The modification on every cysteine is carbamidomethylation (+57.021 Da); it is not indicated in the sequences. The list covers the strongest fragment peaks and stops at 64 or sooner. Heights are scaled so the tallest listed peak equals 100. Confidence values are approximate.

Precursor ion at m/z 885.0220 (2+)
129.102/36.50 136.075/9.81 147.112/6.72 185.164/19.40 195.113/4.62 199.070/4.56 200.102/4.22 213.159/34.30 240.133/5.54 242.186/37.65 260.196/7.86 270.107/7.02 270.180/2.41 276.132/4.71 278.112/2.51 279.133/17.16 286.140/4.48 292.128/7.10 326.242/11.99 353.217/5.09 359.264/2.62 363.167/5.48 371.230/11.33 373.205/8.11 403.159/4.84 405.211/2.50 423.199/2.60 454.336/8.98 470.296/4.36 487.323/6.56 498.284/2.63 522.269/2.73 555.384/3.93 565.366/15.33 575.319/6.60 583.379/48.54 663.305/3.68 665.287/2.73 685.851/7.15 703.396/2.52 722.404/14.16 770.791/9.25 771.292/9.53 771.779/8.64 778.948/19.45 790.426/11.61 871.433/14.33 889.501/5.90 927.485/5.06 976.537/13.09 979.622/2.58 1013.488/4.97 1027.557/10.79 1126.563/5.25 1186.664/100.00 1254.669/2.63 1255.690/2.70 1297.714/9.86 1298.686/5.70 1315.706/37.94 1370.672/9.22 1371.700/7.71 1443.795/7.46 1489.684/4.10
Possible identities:
  IVLKEPISVSSEQVLK [firm]
Calculated mass: 1768.0346 Da
Precursor error: -2.9 ppm
Matched intensity: 68%
Source protein: Carbonic anhydrase 2 (CA2, P00918)
Position in protein: 209-224
Measured neutral mass: 1768.029 Da
What each peak is: 147.112 y1 +K, 260.196 y2 +L, 359.264 y3 +V, 487.323 y4 +Q, 703.396 y6 +SE, 790.426 y7 +S, 889.501 y8 +V, 976.537 y9 +S, 1186.664 y11 +PI, 1315.706 y12 +E, 1443.795 y13 +K, 722.404 y13 2+, 778.948 y14 2+ +L, 213.159 b2 +IV, 326.242 b3 +L, 454.336 b4 +K, 583.379 b5 +E, 979.622 b9, 129.102 y1-H2O, 242.186 y2-H2O, 470.296 y4-NH3, 1298.686 y12-NH3, 565.366 b5-H2O, 185.164 a2, 555.384 a5, 353.217 internal LKE-H2O, 371.230 internal LKE

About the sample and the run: Source species: Homo sapiens. Experimental condition: strain: K562; treatment: none (nuclear proteome); extract: nuclear extract, FASP digest; method: label-free, UPS2 spike-in. The peptide ions were fragmented by HCD.